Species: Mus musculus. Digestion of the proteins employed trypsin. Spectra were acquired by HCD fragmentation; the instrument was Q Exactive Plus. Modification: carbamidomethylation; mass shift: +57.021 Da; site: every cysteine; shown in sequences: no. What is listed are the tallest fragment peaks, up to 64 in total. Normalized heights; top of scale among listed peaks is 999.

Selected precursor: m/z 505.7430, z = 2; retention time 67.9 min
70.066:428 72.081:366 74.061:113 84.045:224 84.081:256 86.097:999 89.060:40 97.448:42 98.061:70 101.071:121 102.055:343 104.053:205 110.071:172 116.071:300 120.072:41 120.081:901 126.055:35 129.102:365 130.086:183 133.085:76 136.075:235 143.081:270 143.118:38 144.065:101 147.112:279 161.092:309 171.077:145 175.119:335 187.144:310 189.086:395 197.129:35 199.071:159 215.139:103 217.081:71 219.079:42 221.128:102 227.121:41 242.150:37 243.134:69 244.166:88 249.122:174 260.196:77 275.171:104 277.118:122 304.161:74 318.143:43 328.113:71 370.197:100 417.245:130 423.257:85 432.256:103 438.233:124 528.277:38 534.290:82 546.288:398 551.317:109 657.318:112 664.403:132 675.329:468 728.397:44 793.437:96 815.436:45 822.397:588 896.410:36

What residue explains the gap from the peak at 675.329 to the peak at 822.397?
Difference 147.068, in line with phenylalanine (F) (residue mass 147.068).

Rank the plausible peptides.
STFEELER (confident, 99%)

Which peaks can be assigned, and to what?
imm T (74.061); imm E-H2O (84.045); imm L/I (86.097); imm E (102.055); imm F (120.081); a2 (161.092); b2-H2O (171.077); y1 (175.119); b2 (189.086); internal EL-CO (215.139); internal TF-CO (221.128); internal EL (243.134); internal TF (249.122); internal FE (277.118); y2 (304.161); b3-H2O (318.143); y3 (417.245); y4-H2O (528.277); y4 (546.288); y5-H2O (657.318); y5 (675.329); y6 (822.397)

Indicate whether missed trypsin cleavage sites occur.
Missed cleavages: none.

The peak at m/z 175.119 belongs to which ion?
The m/z 175.119 peak is y1, meaning the last residue (R), charge 1+.

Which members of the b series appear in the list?
b2.